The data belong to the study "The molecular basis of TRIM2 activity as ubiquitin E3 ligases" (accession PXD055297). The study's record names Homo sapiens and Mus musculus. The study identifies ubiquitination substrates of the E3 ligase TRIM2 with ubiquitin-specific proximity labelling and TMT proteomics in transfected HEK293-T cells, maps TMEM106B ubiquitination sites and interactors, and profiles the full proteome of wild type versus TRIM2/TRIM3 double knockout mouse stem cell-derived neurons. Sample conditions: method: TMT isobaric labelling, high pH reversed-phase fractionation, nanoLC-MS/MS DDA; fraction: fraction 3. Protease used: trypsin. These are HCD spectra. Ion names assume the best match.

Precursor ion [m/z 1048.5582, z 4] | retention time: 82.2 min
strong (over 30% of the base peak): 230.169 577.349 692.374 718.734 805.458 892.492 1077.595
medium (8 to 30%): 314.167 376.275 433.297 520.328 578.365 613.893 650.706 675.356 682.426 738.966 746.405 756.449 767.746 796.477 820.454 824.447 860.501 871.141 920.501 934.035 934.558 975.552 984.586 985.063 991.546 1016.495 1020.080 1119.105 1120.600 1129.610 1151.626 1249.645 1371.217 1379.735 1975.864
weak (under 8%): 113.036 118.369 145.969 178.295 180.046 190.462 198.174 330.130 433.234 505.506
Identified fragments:
376.275,y(1) +K[+229.1629]
433.297,y(2) +G
520.328,y(3) +S
577.349,y(4) +G
692.374,y(5) +N[+0.9840]
805.458,y(6) +L
892.492,y(7) +S
991.546,y(8) +V
1120.600,y(9) +E
1249.645,y(10) +E
613.893,b(8)^2
682.426,b(9)^2 +H
738.966,b(10)^2 +I
796.477,b(11)^2 +D
860.501,b(12)^2 +Q
934.035,b(13)^2 +F
1020.080,b(15)^2 +TA
1077.595,b(16)^2 +D
718.734,b(16)^3
767.746,b(17)^3 +M[+15.9949]
824.447,b(19)^3 +LG
1379.735,b(22)^2 +SAE
675.356,y(5)-17
975.552,b(14)-18^2
1371.217,b(22)-17^2
330.130,int(AEE)
230.169,cleaved tag
Peptide candidates:
  [+229.1629]-TIGTK[+229.1629]PVAHIDQFTADM[+15.9949]LGSAELAEEVSLN[+0.9840]GSGK[+229.1629] | confident, 99%
Elemental formula: C174[13C]12H303N42[15N]3O61S
Calculated mass: 4190.2025 Da
Precursor mass error: +0.3 ppm
Matched intensity: 75%
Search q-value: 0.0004
Protein: T-complex protein 1 subunit delta (Cct4, P80315)
Protein positions: 339-372
Order taken from the database: T1-A8, T14-A15, L18-G19, S20-E22, L23-A24